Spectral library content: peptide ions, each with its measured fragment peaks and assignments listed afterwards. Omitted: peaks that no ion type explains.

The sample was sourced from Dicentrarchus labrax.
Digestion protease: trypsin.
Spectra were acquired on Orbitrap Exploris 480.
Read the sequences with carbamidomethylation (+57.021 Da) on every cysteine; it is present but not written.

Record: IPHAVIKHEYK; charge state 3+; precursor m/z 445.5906
129.10 80 y1-H2O+
130.09 16 y1-NH3+
147.11 47 y1+
183.15 9 a2+
211.14 16 b2+
288.64 40 y4++
306.16 12 internal-PHA
308.17 14 internal-HAV
310.18 36 y2+
375.55 42 y9+++
405.22 21 internal-PHAV
407.90 100 y10+++
439.22 14 y3+
494.28 31 y8++
518.31 18 b5+
553.81 19 y9-H2O++
562.81 84 y9++
576.28 38 y4+
602.34 9 y10-H2O++
611.34 48 y10++
704.38 18 y5+
817.46 19 y6+
916.53 20 y7+
987.56 38 y8+
Posterior probability: 99%

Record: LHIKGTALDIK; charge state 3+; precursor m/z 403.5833
129.10 100 y1-H2O+
130.09 36 y1-NH3+
147.11 68 y1+
157.13 7 internal-AL-CO
185.13 5 internal-AL
201.12 15 internal-LD-CO
223.16 34 a2+
229.12 6 internal-LD
242.19 15 y2-H2O+
251.15 67 b2+
260.20 92 y2+
300.16 5 internal-ALD
352.22 7 b7-H2O++
364.23 12 b3+
365.89 15 y10+++
375.22 13 y3+
423.26 6 y8++
466.27 5 b9-H2O++
475.28 14 b9++
488.31 12 y4+
539.33 4 y10-H2O++
548.33 14 y10++
559.35 14 y5+
660.39 4 y6+
699.40 17 y7-H2O+
703.42 4 b7-H2O+
717.42 20 y7+
721.43 7 b7+
845.51 12 y8+
949.55 6 b9+
Posterior probability: 99%